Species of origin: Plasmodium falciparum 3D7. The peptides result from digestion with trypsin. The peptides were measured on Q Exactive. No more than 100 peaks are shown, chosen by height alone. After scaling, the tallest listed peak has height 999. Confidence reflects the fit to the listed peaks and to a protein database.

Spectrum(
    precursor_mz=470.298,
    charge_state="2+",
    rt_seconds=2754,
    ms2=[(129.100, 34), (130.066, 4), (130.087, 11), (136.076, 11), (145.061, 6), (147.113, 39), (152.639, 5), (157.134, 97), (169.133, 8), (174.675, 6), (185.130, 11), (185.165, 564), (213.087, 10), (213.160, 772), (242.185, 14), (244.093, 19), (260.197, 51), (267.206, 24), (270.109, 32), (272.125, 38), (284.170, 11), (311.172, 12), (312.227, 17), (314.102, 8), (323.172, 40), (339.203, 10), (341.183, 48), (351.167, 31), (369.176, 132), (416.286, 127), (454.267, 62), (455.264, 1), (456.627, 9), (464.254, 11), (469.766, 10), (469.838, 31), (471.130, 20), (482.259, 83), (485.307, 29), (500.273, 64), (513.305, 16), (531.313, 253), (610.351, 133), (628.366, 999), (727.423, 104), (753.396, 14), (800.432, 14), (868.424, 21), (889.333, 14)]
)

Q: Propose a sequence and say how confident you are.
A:
1. VLVPN[+0.9840]GVIK (99%)

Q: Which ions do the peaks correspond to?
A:
130.087 y1-NH3+
147.113 y1+
185.165 a2+
213.087 internal-PN[+0.9840]
213.160 b2+
242.185 y2-H2O+
260.197 y2+
270.109 internal-PN[+0.9840]G
272.125 internal-N[+0.9840]GV
312.227 b3+
369.176 internal-VPN[+0.9840]G
416.286 y4+
482.259 internal-PN[+0.9840]GVI
531.313 y5+
628.366 y6+